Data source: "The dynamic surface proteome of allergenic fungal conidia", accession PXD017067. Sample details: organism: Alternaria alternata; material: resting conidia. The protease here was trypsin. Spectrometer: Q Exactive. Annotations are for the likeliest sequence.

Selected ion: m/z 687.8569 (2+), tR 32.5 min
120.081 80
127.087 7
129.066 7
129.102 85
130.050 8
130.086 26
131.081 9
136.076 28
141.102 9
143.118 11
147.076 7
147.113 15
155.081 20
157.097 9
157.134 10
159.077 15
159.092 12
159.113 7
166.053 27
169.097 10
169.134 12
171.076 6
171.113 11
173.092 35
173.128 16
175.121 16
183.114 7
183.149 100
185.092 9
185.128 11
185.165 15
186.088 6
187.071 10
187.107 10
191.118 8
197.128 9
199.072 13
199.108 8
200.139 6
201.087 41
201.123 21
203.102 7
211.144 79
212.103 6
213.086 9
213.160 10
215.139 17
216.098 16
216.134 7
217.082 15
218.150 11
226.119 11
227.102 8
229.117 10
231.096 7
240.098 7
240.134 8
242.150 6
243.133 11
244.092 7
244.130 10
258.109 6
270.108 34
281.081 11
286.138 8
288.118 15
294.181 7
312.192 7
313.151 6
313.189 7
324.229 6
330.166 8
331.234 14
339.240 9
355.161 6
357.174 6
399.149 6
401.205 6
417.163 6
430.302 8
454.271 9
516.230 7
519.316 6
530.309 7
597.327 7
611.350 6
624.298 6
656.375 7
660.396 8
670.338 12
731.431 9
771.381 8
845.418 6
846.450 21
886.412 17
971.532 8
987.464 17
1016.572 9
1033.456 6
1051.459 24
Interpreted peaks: 147.113 y1 +K | 218.150 y2 +A | 331.234 y3 +L | 430.302 y4 +V | 660.396 y6 +TE | 731.431 y7 +A | 846.450 y8 +D | 1016.572 y10 +GL | 201.087 b2 +AE | 288.118 b3 +S | 129.102 y1-H2O | 130.086 y1-NH3 | 200.139 y2-H2O | 201.123 y2-NH3 | 270.108 b3-H2O | 173.092 a2
Peptide matches:
- AESAGLDATEVLAK	99%
Formula: C58H99N15O23 | Calculated mass: 1373.7038 Da | Precursor error: -3.3 ppm | Explained intensity: 25% | Termini: one end was not made by the enzyme | Stretches of unproven order: A1-E2, G5-L6, T9-E10